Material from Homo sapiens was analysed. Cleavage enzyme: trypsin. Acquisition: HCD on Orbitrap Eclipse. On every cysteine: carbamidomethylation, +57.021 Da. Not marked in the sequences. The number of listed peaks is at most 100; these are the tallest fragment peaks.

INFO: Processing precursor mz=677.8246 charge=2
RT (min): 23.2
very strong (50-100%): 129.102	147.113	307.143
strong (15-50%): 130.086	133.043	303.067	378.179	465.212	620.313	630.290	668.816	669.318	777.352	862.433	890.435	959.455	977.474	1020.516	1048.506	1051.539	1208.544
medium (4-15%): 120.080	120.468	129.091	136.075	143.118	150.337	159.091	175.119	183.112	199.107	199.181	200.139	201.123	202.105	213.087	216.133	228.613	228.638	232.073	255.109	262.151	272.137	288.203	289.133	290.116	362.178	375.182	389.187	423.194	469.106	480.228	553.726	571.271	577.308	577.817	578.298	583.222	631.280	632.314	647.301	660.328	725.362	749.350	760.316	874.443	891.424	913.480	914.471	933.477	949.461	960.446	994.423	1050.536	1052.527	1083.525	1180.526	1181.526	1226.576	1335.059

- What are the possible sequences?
  DRTQEFLSACK, confident, 99%

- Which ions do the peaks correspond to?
  - 147.113: y1+ +K
- 307.143: y2+ +C
- 378.179: y3+ +A
- 465.212: y4+ +S
- 578.298: y5+ +L
- 725.362: y6+ +F
- 1083.525: y9+ +TQE
- 620.313: y10++ +R
- 272.137: b2+ +DR
- 630.290: b5+ +TQE
- 777.352: b6+ +F
- 389.187: b6++
- 890.435: b7+ +L
- 977.474: b8+ +S
- 1048.506: b9+ +A
- 1208.544: b10+ +C
- 129.102: y1-H2O+
- 130.086: y1-NH3+
- 289.133: y2-H2O+
- 290.116: y2-NH3+
- 255.109: b2-NH3+
- 760.316: b6-NH3+
- 959.455: b8-H2O+
- 960.446: b8-NH3+
- 480.228: b8-H2O++
- 1020.516: a9+
- 668.816: p-H2O++
- 669.318: p-NH3++
- 183.112: int(LS-H2O)
- 201.123: int(LS)
- 232.073: int(AC)
- 120.080: immonium F
- 133.043: immonium C(cam)

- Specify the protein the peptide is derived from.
  Syntaxin-5 (STX5, Q13190), residues 59 to 69.

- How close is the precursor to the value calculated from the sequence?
  The mass error is 0.0 ppm, as the calculated m/z is 677.8246.

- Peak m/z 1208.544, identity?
  At m/z 1208.544: b10+, corresponding to the first 10 residues (DRTQEFLSAC), charge 1+.

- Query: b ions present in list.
  b2, b5, b6, b7, b8, b9 and b10.